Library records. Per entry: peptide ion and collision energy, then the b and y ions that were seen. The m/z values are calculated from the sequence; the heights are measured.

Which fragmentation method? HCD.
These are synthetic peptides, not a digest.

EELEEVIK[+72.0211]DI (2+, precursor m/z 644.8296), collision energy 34
• 247.129/100 <y2>
• 259.092/89 <b2>
• 372.177/88 <b3>
• 447.245/62 <y3>
• 132.102/59 <y1>
• 729.330/50 <b6>
• 630.262/44 <b5>
• 580.308/44 <y9++>
• 501.219/34 <b4>

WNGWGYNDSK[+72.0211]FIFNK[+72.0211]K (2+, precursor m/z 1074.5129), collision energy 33
• 347.229/100 <y2>
• 147.113/49 <y1>
• 461.272/45 <y3>
• 608.340/40 <y4>
• 721.424/38 <y5>
• 301.130/24 <b2>
• 358.151/21 <b3>
• 868.493/18 <y6>

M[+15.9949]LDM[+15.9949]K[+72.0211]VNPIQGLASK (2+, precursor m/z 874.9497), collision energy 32
• 927.526/100 <y9>
• 813.483/71 <y8>
• 1026.594/63 <y10>
• 305.182/46 <y3>
• 603.346/41 <y6>
• 475.287/40 <y5>
• 234.145/33 <y2>
• 147.113/33 <y1>
• 376.154/31 <b3>
• 723.305/30 <b5>
• 261.127/25 <b2>
• 758.381/20 <b13++>
• 1226.710/19 <y11>
• 523.189/19 <b4>
• 936.417/13 <b7>
• 822.374/13 <b6>
• 418.266/8 <y4>
• 744.890/6 <y13++>
• 1488.773/6 <y13>
• 1373.746/6 <y12>
• 1274.612/5 <b10>
• 1146.553/4 <b9>
• 716.430/3 <y7>
• 687.376/3 <y12++>
• 517.238/2 <b8++>
• 1515.755/2 <b13>
• 613.859/1 <y11++>

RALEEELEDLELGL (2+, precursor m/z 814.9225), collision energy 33
• 1085.511/100 <b9>
• 1327.638/76 <b11>
• 728.357/30 <b6>
• 1198.595/24 <b10>
• 841.441/24 <b7>
• 970.484/19 <b8>
• 189.123/14 <y2>
• 302.207/10 <y3>
• 543.259/10 <b9++>
• 599.315/9 <b5>
• 470.272/7 <b4>
• 421.224/6 <b7++>
• 485.746/6 <b8++>
• 132.102/5 <y1>
• 1440.722/4 <b12>
• 1497.743/4 <b13>

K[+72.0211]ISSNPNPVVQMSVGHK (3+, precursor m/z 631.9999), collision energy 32
• 314.207/100 <b2>
• 1081.582/80 <y10>
• 885.461/74 <y8>
• 813.410/40 <b7>
• 790.896/40 <y15++>
• 602.314/39 <b5>
• 147.113/32 <y1>
• 455.735/28 <b8++>
• 658.334/26 <y6>
• 341.193/23 <y3>
• 541.295/22 <y10++>
• 786.393/21 <y7>
• 646.843/19 <y12++>
• 984.530/18 <y9>
• 527.294/16 <y5>
• 407.209/16 <b7++>
• 847.438/14 <y16++>
• 201.123/13 <b3++>
• 440.262/11 <y4>
• 443.234/9 <y8++>
• 401.239/9 <b3>
• 284.172/8 <y2>
• 699.367/6 <b6>
• 488.271/6 <b4>
• 1009.531/3 <b9>
• 747.380/3 <y14++>
• 598.316/2 <y11++>
• 1292.678/2 <y12>
• 505.269/1 <b9++>
• 684.353/1 <b12++>
• 1195.625/1 <y11>

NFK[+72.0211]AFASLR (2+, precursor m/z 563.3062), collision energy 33
• 664.378/100 <y6>
• 864.494/85 <y7>
• 593.341/43 <y5>
• 462.235/25 <b3>
• 446.272/15 <y4>
• 175.119/10 <y1>
• 375.235/8 <y3>
• 262.119/6 <b2>
• 432.751/3 <y7++>
• 288.203/3 <y2>
• 533.272/2 <b4>
• 1011.562/2 <y8>
• 506.285/2 <y8++>
• 376.192/1 <b6++>

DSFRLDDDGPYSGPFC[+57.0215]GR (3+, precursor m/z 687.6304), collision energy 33
• 1021.422/100 <b9>
• 780.346/76 <y7>
• 693.314/65 <y6>
• 636.292/51 <y5>
• 392.171/27 <y3>
• 964.401/24 <b8>
• 943.409/24 <y8>
• 318.650/23 <y5++>
• 539.240/19 <y4>
• 849.374/14 <b7>
• 734.347/11 <b6>
• 175.119/10 <y1>
• 232.140/8 <y2>
• 347.160/7 <y6++>
• 506.236/6 <b4>
• 511.215/5 <b9++>
• 1281.538/5 <b11>
• 520.735/5 <y9++>
• 559.741/4 <b10++>
• 619.320/4 <b5>
• 1425.592/4 <b13>
• 203.066/4 <b2>
• 1040.462/4 <y9>
• 1368.570/2 <b12>
• 390.677/2 <y7++>
• 1097.483/1 <y10>
• 270.123/1 <y4++>
• 684.789/1 <b12++>
• 713.299/1 <b13++>

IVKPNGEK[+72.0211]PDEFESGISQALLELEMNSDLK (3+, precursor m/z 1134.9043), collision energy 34
• 1191.593/100 <y10>
• 707.339/74 <y6>
• 1078.509/67 <y9>
• 949.466/62 <y8>
• 836.382/60 <y7>
• 1304.677/57 <y11>
• 1590.804/41 <y14>
• 1375.714/34 <y12>
• 147.113/34 <y1>
• 260.197/32 <y2>
• 938.531/29 <b8>
• 213.160/28 <b2>
• 462.256/25 <y4>
• 950.470/23 <b17++>
• 1503.772/22 <y13>
• 375.224/14 <y3>
• 576.299/14 <y5>
• 738.414/11 <b7>

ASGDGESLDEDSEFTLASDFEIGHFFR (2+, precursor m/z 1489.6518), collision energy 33
• 663.336/100 <y5>
• 1052.531/99 <y8>
• 1254.590/96 <y10>
• 1325.627/93 <y11>
• 1539.759/61 <y13>
• 776.420/54 <y6>
• 1438.711/45 <y12>
• 469.256/37 <y3>
• 1167.558/34 <y9>
• 175.119/31 <y1>
• 1902.902/27 <y16>
• 606.315/27 <y4>
• 1686.828/27 <y14>
• 905.463/25 <y7>
• 322.187/24 <y2>
• 331.125/14 <b4>
• 832.332/13 <b9>
• 517.189/12 <b6>
• 1815.870/10 <y15>
• 604.221/9 <b7>
• 1076.401/8 <b11>
• 159.076/7 <b2>

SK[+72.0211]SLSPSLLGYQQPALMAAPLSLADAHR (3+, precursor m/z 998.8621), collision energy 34
• 979.532/100 <y9>
• 288.155/54 <b2>
• 1533.821/47 <y15>
• 383.215/41 <y3>
• 1050.569/37 <y10>
• 1252.647/37 <y12>
• 1121.606/36 <y11>
• 175.119/34 <y1>
• 375.187/26 <b3>
• 769.395/21 <y7>
• 1365.731/21 <y13>

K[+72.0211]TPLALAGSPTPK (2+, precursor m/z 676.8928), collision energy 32
• 1051.615/100 <y11>
• 302.171/46 <b2>
• 841.478/32 <y9>
• 586.320/30 <y6>
• 244.166/29 <y2>
• 526.311/24 <y11++>
• 147.113/23 <y1>
• 657.357/23 <y7>
• 770.441/21 <y8>
• 529.298/14 <y5>
• 442.266/10 <y4>
• 954.562/8 <y10>
• 512.308/7 <b4>
• 1152.662/7 <y12>
• 329.182/6 <y7++>
• 583.345/1 <b5>
• 767.466/1 <b7>
• 421.243/1 <y9++>
• 603.840/1 <b12++>
• 384.237/1 <b7++>
• 824.488/1 <b8>
• 345.213/1 <y3>